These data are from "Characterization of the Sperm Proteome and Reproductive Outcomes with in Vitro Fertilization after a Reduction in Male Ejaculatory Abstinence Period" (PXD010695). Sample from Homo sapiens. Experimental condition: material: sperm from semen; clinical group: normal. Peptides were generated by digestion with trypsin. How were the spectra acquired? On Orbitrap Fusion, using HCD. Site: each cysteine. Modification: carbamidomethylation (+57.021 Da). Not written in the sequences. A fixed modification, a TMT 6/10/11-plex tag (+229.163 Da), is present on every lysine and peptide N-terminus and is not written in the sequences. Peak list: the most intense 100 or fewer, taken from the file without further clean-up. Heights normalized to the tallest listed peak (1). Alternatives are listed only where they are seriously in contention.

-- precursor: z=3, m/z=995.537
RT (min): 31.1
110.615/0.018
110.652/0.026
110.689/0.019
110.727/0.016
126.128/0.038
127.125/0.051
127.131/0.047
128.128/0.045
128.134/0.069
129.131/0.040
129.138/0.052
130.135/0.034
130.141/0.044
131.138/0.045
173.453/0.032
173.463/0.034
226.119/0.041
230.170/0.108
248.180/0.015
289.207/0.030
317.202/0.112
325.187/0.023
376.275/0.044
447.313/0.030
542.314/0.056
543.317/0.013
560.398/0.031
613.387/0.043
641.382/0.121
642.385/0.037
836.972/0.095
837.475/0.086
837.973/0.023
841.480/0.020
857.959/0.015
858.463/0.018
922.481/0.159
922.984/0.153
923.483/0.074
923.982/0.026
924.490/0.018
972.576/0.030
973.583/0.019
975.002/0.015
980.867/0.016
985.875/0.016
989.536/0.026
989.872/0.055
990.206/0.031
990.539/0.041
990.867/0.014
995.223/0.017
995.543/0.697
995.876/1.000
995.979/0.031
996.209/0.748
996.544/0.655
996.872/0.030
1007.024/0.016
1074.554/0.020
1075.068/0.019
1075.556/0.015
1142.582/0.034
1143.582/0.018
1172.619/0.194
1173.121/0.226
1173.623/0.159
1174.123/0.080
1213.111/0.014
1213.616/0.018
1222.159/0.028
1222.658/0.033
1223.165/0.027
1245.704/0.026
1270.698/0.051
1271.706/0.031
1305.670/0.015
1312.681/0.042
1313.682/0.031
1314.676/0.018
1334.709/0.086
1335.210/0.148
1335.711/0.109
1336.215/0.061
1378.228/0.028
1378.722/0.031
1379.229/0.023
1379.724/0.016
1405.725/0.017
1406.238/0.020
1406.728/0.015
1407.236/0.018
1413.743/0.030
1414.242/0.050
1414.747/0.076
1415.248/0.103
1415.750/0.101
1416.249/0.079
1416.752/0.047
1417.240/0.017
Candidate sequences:
1. SPQVPVTCVDVFRPSNPWELAK 99%
Theoretical neutral mass: 2983.5995 Da; Matched intensity: 80%; Cleavages seen: 10 of 21; Organism: Homo sapiens
Peak annotations:
| m/z | ion |
|---|---|
| 376.275 | y1 |
| 447.313 | y2 |
| 560.398 | y3 |
| 972.576 | y6 |
| 1270.698 | y9 |
| 836.972 | y12²⁺ |
| 1074.554 | y16²⁺ |
| 1172.619 | y18²⁺ |
| 1222.159 | y19²⁺ |
| 1334.709 | y21²⁺ |
| 317.202 | b1 |
| 542.314 | b3 |
| 641.382 | b4 |
| 1312.681 | b10 |
| 857.959 | b13²⁺ |
| 1007.024 | b16²⁺ |
| 1213.111 | b19²⁺ |
| 289.207 | a1 |
| 613.387 | a4 |
| 989.536 | prec-H2O³⁺ |
| 989.872 | prec-NH3³⁺ |
| 995.543 | prec³⁺ |
| 226.119 | int(PQ) |
| 325.187 | int(PQV) |
| 230.170 | tag ion |
| 126.128 | tag reporter |
| 127.125 | tag reporter |
| 127.131 | tag reporter |
| 128.128 | tag reporter |
| 128.134 | tag reporter |
| 129.131 | tag reporter |
| 129.138 | tag reporter |
| 130.135 | tag reporter |
| 130.141 | tag reporter |
| 131.138 | tag reporter |
| 543.317 | b3 isotope |
| 642.385 | b4 isotope |
| 837.475 | y12²⁺ isotope |
| 837.973 | y12²⁺ 2nd isotope |
| 858.463 | b13²⁺ isotope |
| 973.583 | y6 isotope |
| 990.206 | prec-NH3³⁺ isotope |
| 990.539 | prec-NH3³⁺ 2nd isotope |
| 990.867 | prec-NH3³⁺ 3rd isotope |
| 995.876 | prec³⁺ isotope |
| 996.209 | prec³⁺ 2nd isotope |
| 996.544 | prec³⁺ 3rd isotope |
| 1173.121 | y18²⁺ isotope |
| 1173.623 | y18²⁺ 2nd isotope |
| 1174.123 | y18²⁺ 3rd isotope |
| 1213.616 | b19²⁺ isotope |
| 1222.658 | y19²⁺ isotope |
| 1223.165 | y19²⁺ 2nd isotope |
| 1271.706 | y9 isotope |
| 1313.682 | b10 isotope |
| 1314.676 | b10 2nd isotope |
| 1335.210 | y21²⁺ isotope |
| 1335.711 | y21²⁺ 2nd isotope |
| 1336.215 | y21²⁺ 3rd isotope |